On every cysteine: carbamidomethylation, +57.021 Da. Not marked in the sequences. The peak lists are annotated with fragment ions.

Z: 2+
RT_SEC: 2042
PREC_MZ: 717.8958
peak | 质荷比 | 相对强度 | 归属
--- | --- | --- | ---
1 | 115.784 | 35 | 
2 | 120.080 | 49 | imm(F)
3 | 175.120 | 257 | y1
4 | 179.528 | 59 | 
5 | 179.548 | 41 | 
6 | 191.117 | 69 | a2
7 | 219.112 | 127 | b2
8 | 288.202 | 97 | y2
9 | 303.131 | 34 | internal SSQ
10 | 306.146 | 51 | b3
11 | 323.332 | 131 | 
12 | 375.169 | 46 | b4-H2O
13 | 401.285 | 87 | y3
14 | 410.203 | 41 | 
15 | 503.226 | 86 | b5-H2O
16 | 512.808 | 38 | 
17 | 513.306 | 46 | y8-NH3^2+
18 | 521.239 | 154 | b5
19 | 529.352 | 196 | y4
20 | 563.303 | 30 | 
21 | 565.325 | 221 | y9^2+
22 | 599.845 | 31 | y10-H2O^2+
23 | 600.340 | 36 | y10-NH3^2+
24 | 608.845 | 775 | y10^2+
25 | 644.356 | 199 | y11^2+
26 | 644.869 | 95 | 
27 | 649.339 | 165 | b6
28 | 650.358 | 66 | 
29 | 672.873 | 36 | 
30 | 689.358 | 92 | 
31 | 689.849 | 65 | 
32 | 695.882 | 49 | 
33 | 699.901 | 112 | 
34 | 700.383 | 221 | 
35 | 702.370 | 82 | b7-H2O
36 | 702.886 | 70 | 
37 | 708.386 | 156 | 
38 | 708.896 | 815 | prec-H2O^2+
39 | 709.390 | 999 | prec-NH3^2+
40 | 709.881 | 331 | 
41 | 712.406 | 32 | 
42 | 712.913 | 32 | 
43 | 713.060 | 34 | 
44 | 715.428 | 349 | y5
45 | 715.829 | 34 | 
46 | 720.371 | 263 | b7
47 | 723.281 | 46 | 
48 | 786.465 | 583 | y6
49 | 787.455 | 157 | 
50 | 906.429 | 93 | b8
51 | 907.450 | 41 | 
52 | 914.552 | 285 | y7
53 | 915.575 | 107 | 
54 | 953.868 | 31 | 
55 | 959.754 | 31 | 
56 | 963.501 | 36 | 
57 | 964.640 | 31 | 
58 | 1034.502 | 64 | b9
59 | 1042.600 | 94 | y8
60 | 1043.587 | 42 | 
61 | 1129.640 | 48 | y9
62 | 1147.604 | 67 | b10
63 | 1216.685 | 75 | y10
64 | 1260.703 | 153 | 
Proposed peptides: {"FASSQKAWQIIR": 0.99}
Modifications: none
Calculated mass: 1433.7779 Da
Matched intensity: 73%
Stretches of unproven order: none

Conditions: Experimental condition: run type: standard. Fragmentation | HCD. No biological sample was used; the peptides were synthesised.